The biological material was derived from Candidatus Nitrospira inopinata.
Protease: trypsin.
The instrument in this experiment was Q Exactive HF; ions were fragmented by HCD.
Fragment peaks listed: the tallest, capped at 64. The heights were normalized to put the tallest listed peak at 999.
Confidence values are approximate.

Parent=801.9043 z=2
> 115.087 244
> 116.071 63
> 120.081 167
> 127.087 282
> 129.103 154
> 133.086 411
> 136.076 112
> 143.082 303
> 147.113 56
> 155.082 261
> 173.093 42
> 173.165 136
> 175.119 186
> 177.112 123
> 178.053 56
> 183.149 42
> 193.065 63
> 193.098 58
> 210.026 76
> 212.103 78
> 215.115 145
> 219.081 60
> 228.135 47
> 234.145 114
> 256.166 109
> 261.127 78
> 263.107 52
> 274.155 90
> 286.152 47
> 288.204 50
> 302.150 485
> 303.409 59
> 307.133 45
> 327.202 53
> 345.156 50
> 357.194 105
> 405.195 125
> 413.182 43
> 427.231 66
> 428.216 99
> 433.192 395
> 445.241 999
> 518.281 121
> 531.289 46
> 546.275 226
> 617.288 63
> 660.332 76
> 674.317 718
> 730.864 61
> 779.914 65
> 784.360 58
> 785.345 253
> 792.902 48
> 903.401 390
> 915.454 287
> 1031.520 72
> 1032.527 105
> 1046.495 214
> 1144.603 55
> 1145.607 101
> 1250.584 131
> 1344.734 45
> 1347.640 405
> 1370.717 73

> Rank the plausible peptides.
[Carbamyl]-VIPGFMIQGGDPNSK 0.90

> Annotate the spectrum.
115.087 → a1
120.081 → immonium F
127.087 → int PG-CO
129.103 → y1-H2O
143.082 → b1
147.113 → y1
155.082 → int PG
212.103 → int PN
234.145 → y2
256.166 → b2
302.150 → int PGF
427.231 → y4-H2O
428.216 → y4-NH3
433.192 → int PGFM
445.241 → y4
546.275 → int PGFMI
617.288 → y6
674.317 → y7
730.864 → y14(2+)
784.360 → y8-H2O
785.345 → y8-NH3
792.902 → prec-H2O(2+)
915.454 → y9
1046.495 → y10
1250.584 → y12
1347.640 → y13